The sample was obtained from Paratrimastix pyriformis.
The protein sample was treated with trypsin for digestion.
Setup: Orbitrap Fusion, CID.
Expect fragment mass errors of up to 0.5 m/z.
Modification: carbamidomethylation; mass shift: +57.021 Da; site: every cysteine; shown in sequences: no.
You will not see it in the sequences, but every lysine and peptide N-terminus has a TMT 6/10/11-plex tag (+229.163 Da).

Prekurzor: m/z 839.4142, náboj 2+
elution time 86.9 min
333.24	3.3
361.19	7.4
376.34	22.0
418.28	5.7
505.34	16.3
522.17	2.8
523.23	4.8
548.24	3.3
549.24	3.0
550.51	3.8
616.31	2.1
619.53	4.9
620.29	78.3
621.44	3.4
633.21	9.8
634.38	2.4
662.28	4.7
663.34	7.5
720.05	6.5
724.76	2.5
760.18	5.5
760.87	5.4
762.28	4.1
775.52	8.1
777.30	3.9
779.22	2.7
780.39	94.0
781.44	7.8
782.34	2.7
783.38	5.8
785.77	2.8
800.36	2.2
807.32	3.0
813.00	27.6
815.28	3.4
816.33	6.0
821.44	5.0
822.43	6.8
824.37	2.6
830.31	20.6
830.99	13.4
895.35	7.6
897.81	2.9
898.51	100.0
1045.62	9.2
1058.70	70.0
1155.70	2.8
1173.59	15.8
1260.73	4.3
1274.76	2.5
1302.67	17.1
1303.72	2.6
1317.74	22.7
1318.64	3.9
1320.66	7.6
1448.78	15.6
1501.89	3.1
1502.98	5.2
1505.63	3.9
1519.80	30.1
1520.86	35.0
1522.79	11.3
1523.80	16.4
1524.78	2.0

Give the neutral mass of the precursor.
Mass (neutral) 1676.814 Da, computed as (m/z − 1.00728) × 2.

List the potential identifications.
MGSDYDFQEK [0.99]

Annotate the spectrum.
333.24 [a1]; 361.19 [b1]; 376.34 [y1]; 418.28 [b2]; 505.34 [b3 or y2]; 620.29 [b4]; 621.44 [b4 13C]; 633.21 [y3]; 634.38 [y3 13C]; 780.39 [y4]; 781.44 [y4 13C]; 783.38 [b5]; 830.31 [parent-H2O++]; 898.51 [b6]; 1045.62 [b7]; 1058.70 [y6]; 1173.59 [y7 or b8]; 1260.73 [y8]; 1302.67 [b9]; 1303.72 [b9 13C]; 1317.74 [y9]; 1318.64 [y9 13C]

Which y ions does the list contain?
y1, y3, y4, y6, y8 and y9.

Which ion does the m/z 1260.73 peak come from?
m/z 1260.73 is assigned as y8, that is, the last 8 residues (SDYDFQEK), charge 1+.